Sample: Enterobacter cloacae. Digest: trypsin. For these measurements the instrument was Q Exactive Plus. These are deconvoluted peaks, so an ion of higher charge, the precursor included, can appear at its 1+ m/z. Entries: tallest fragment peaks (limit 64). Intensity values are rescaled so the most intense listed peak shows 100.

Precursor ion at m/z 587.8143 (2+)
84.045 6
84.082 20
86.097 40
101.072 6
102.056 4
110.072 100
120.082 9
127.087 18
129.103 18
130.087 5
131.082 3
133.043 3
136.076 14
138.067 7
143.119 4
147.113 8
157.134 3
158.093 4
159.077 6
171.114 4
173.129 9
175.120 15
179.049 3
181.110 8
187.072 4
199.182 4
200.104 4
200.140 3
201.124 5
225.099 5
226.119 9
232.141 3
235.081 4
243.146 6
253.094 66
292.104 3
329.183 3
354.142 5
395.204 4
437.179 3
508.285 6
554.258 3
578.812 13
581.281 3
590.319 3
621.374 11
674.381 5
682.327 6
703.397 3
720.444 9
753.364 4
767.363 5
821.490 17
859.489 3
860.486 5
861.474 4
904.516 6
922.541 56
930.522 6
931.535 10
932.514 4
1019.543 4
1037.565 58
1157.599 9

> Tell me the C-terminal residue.
R, that is, arginine.

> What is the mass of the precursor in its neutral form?
(m/z − 1.00728) × 2 = 1173.614 Da.

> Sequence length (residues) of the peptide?
10 residues in total.

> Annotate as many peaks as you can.
175.120 [y1+ +R], 232.141 [y2+ +G], 395.204 [y3+ +Y], 508.285 [y4+ +L], 621.374 [y5+ +I], 720.444 [y6+ +V], 821.490 [y7+ +T], 922.541 [y8+ +T], 1037.565 [y9+ +D], 253.094 [b2+ +HD], 354.142 [b3+ +T], 554.258 [b5+ +TV], 158.093 [y1-NH3+], 235.081 [b2-H2O+], 437.179 [b4-H2O+], 225.099 [a2+], 578.812 [prec-H2O++], 173.129 [int TV-CO], 201.124 [int TV], 86.097 [imm. L/I], 110.072 [imm. H], 136.076 [imm. Y]

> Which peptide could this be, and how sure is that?
- HDTTVILYGR - 99%